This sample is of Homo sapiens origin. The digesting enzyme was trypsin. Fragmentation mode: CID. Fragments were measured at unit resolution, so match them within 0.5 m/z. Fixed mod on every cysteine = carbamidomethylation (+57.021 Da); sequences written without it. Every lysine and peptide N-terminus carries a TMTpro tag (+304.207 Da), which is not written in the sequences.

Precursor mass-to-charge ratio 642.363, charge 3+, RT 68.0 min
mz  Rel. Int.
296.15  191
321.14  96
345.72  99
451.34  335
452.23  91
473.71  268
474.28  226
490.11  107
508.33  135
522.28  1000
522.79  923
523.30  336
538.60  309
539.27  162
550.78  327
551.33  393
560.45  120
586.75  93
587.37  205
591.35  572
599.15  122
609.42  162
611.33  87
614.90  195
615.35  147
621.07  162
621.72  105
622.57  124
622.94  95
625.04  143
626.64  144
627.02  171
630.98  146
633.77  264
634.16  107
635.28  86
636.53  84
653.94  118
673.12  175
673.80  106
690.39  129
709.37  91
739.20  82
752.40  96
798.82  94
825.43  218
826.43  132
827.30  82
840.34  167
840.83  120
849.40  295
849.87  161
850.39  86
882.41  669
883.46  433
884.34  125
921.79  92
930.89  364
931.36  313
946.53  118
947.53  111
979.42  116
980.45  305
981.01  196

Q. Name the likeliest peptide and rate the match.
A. FTNSAGPPPPGFK (prob. 0.98)

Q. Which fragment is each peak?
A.
ion	m/z
y1	451.34
y6++	473.71
y7++	522.28
b8++	538.60
y8++	550.78
b9++	587.37
y4	752.40
b5	825.43
b5 iso1	826.43
y5	849.40
b6	882.41
b6 iso1	883.46
y6	946.53
b7	979.42

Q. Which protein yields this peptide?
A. Store-operated calcium entry-associated regulatory factor (SARAF, Q96BY9), residues 217 to 229.

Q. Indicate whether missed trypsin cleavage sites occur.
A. Zero missed sites.

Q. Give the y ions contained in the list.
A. y1, y4, y5, y6, y7 and y8.